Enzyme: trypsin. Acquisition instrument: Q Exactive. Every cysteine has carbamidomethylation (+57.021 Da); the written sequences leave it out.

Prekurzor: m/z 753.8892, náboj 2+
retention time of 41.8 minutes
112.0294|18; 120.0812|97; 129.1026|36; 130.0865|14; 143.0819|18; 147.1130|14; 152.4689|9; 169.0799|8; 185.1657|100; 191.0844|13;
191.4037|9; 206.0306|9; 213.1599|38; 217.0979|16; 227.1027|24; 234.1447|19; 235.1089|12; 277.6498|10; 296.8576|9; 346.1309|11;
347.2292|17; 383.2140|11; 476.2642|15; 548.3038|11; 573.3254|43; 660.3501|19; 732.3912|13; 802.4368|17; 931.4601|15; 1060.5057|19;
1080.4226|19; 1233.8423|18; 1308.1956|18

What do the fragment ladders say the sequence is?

The uncharged mass of the precursor at m/z 753.8892 (2+) is 1505.764 Da.

The y-ion series, read from the C-terminus, with a start of 19.018 (water plus a proton):
y1 147.1130: +128.0952 = K
y2 234.1447: +87.0317 = S
y3 347.2292: +113.0845 = L/I
y4 476.2642: +129.0350 = E
y5 573.3254: +97.0612 = P
y6 660.3501: +87.0247 = S
y8 802.4368: +142.0867 = maybe A + A
y9 931.4601: +129.0233 = E
y10 1060.5057: +129.0456 = E
From the last y ion to the intact peptide (MH+): 446.27 = residues left unassigned

These steps get as far as (446.27 Da)EE(142.0867 Da)SPELSK, leaving the gaps open. Any L could be I.

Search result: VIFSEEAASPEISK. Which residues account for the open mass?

- VIFS: calculated 446.253, observed 446.27
- AA: calculated 142.074, observed 142.0867
The peptide's calculated mass is 1505.761 Da.

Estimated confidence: 0.99
Peak identities: 120.0812 [imm F], 129.1026 [y1-H2O], 130.0865 [y1-NH3], 143.0819 [internal-AA], 147.1130 [y1], 185.1657 [a2], 213.1599 [b2], 217.0979 [internal-FS-H2O], 227.1027 [internal-PE], 234.1447 [y2], 235.1089 [internal-FS], 347.2292 [y3], 476.2642 [y4], 573.3254 [y5], 660.3501 [y6], 802.4368 [y8], 931.4601 [y9], 1060.5057 [y10]